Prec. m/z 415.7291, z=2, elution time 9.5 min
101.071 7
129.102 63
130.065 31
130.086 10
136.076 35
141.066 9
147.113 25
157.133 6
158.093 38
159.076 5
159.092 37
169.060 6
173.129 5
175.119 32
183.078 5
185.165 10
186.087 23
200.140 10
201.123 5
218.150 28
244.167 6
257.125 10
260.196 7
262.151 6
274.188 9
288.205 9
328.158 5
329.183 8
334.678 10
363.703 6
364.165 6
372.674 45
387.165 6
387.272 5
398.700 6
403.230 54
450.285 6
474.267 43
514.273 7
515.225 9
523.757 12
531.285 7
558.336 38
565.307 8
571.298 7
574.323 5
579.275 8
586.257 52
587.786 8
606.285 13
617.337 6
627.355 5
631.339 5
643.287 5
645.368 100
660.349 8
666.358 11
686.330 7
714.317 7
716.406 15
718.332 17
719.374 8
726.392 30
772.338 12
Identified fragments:
  175.119 y1
  274.188 y2
  387.272 y3
  558.336 y5
  645.368 y6
  716.406 y7
  186.087 b2
  627.355 y6-H2O
  169.060 b2-NH3
  158.093 a2
Candidate peptides:
  NASGNIVR [0.99]
Chemical formula: C33H59N13O12
Matched intensity: 26%
Bond coverage: 6 of 7
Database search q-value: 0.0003
Protein: mannose-1-phosphate guanylyltransferase (Celly_2076, F0REC2)
Measured neutral mass: 829.444 Da
Probably co-isolated: AQRDDWAGQAK (3+, m/z 415.87): y1 147.113, y2 218.150, y4 403.230, y5 474.267, b5 586.257, y6 660.349, b6 772.338

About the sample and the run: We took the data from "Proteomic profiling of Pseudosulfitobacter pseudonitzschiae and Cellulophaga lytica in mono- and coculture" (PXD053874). Species listed for the study: Cellulophaga lytica and Pseudosulfitobacter pseudonitzschiae. The protease here was trypsin. These are HCD spectra acquired on Orbitrap Exploris 480.